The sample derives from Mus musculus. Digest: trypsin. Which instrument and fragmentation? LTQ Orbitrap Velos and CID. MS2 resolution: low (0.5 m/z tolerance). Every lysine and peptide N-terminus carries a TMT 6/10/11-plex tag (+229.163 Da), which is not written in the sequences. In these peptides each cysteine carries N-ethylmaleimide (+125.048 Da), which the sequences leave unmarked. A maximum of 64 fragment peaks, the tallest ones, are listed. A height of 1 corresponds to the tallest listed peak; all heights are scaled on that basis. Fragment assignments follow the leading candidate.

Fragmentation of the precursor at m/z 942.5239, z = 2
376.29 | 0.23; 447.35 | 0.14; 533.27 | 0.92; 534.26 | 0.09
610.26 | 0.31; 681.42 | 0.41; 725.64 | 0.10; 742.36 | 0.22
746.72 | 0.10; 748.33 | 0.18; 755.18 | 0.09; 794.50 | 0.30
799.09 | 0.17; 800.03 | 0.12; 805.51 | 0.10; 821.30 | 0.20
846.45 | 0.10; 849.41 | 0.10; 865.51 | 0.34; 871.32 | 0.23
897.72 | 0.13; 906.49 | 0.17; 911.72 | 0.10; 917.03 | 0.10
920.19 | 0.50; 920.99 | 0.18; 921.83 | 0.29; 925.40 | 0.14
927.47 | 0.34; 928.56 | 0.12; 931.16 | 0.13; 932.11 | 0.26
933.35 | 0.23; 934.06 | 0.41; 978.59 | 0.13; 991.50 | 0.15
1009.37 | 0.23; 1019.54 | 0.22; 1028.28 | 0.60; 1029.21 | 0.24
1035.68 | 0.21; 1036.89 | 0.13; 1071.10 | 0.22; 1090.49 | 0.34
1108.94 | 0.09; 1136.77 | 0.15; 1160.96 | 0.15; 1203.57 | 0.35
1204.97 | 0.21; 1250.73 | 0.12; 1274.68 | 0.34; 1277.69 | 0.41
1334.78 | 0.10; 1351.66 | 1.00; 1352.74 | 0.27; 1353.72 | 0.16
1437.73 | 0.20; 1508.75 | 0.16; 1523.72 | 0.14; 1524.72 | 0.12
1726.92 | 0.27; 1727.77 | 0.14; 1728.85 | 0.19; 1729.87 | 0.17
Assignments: 376.29 [y1], 447.35 [y2], 610.26 [y3], 681.42 [y4], 794.50 [y5], 865.51 [y6], 978.59 [y7], 1035.68 [y8], 1136.77 [y9], 1250.73 [y10], 1351.66 [y11], 1523.72 [y13], 533.27 [b3], 748.33 [b5], 849.41 [b6], 906.49 [b7], 1019.54 [b8], 1090.49 [b9], 1203.57 [b10], 1274.68 [b11], 1437.73 [b12], 1508.75 [b13], 1334.78 [y11-NH3], 821.30 [a6], 991.50 [a8], 534.26 [b3 isotope], 1352.74 [y11 isotope], 1524.72 [y13 isotope]
Rank 1: MGDTNTGLALAYAK - 99%
Mods: only the fixed ones | Elemental formula: C77[13C]8H140N18[15N]2O25S | Precursor mass error: +5.5 ppm | Backbone bonds with an ion: 12 of 13 | Residues whose order the peaks leave open: G2-D3